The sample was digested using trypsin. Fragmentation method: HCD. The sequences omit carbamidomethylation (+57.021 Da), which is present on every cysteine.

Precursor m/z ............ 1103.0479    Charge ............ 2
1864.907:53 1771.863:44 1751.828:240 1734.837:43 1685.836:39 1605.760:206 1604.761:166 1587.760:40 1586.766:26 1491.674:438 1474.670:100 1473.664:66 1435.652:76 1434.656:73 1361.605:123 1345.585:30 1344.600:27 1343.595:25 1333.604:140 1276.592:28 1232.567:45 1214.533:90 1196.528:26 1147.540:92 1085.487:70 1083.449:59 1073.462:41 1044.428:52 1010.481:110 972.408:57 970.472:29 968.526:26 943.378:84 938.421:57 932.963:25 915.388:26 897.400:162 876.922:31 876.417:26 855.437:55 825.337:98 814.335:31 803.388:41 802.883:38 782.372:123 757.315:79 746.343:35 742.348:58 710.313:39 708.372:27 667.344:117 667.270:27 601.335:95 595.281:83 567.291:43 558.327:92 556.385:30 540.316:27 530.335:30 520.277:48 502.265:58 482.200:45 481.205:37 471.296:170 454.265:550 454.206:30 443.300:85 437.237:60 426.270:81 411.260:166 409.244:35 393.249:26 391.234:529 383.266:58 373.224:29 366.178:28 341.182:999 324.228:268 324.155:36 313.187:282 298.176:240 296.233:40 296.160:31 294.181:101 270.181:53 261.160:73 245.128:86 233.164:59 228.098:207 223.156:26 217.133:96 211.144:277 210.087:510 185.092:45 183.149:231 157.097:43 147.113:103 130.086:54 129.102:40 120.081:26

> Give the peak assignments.
y1 at 147.113, y2 at 294.181, y3 at 391.234, y4 at 520.277, y5 at 667.344, y6 at 782.372, y7 at 897.400, y8 at 1010.481, y9 at 1147.540, y10 at 1276.592, y11 at 1333.604, y12 at 1434.656, y13 at 1491.674, y13++ at 746.343, y14 at 1604.761, y14++ at 802.883, y15 at 1751.828, y15++ at 876.417, y16 at 1864.907, y16++ at 932.963, b2 at 228.098, b3 at 341.182, b4 at 454.265, b5 at 601.335, y1-H2O at 129.102, y1-NH3 at 130.086, y3-H2O at 373.224, y4-H2O at 502.265, y13-H2O at 1473.664, b2-H2O at 210.087, a3 at 313.187, a4 at 426.270, PI-CO internal at 183.149, PI internal at 211.144, PF-CO internal at 217.133, IF-CO internal at 233.164, PF internal at 245.128, IF internal at 261.160, PII internal at 324.228, HID internal at 366.178, PIIF internal at 471.296, HIDD internal at 481.205, immonium F at 120.081, y14++ iso1 at 803.388, y15++ iso1 at 876.922, y12 iso1 at 1435.652, y13-H2O iso1 at 1474.670, y14 iso1 at 1605.760

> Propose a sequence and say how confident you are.
#1 [Carbamyl]-SPIIFIGTGEHIDDFEPFK	almost certain, 99%

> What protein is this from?
Signal recognition particle subunit SRP54 (SRP54, P61011), residues 268 to 286.